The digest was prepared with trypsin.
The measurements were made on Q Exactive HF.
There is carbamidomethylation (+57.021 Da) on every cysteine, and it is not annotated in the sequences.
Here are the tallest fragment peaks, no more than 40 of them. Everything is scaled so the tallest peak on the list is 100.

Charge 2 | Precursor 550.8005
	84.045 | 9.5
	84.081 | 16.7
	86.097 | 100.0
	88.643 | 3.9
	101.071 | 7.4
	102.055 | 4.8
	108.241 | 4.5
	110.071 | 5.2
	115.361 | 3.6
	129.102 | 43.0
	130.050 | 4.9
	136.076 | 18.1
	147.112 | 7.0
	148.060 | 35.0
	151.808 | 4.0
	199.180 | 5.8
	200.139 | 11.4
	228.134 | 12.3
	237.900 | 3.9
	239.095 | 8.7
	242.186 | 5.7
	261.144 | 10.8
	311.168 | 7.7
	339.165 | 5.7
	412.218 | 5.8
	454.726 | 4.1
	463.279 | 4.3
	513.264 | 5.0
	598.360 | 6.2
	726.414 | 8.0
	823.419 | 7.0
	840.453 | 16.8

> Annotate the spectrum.
| m/z | ion |
|---|---|
| 86.097 | immonium L/I |
| 148.060 | y1 |
| 840.453 | b7 |
| 84.081 | immonium K-NH3 |
| 228.134 | QV internal |
| 200.139 | QV-CO internal |
| 261.144 | y2 |
| 84.045 | immonium E-H2O |
| 726.414 | b6 |
| 101.071 | immonium Q |
| 598.360 | b5 |
| 412.218 | b7-NH3^2 |
| 242.186 | b2 |
| 130.050 | y1-H2O |
| 102.055 | immonium E |

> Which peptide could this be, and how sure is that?
IKEQVQNIE (confident, 99%)

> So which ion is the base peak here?
m/z 86.097 corresponds to immonium L/I, i.e. the immonium ion of leucine or isoleucine.

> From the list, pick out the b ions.
b2, b5, b6 and b7.